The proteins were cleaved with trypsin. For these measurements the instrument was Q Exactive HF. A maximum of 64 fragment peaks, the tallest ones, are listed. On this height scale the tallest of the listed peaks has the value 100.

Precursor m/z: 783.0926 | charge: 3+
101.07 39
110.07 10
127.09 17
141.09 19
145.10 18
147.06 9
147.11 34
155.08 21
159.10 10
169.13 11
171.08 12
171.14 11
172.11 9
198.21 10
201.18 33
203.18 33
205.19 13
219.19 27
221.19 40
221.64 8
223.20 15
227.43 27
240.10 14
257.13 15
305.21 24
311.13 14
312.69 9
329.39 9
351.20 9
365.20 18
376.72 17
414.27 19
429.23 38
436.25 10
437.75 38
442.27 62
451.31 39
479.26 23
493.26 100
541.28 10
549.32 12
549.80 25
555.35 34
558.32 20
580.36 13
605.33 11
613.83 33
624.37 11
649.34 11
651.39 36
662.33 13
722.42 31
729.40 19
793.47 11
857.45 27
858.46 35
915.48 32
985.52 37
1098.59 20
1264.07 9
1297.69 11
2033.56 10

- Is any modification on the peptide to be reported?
  Yes. Present: an iTRAQ 8-plex tag on the N-terminus, propionamide on C3 and an iTRAQ 8-plex tag on K15.

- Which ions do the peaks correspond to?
  101.07 (imm(Q)), 110.07 (imm(H)), 221.64 (b1^2+), 305.21 (cleaved tag), 365.20 (b3^2+), 414.27 (a1), 429.23 (b4^2+), 442.27 (b1), 451.31 (y1), 493.26 (b5^2+), 541.28 (b6-17^2+), 549.80 (b6^2+), 555.35 (b2), 580.36 (y2), 605.33 (b7-17^2+), 613.83 (b7^2+), 649.34 (b8^2+), 651.39 (y3), 722.42 (y4), 729.40 (b3), 793.47 (y5), 857.45 (b4), 985.52 (b5), 1098.59 (b6), 1297.69 (b8)

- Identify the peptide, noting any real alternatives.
  [iTRAQ8plex]-HLC[Propionamide]QQLQAEQAAAEK[iTRAQ8plex] 90%

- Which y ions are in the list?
  y1, y2, y3, y4 and y5.

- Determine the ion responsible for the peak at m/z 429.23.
  At m/z 429.23: b4^2+, corresponding to the first 4 residues (HLCQ), charge 2+.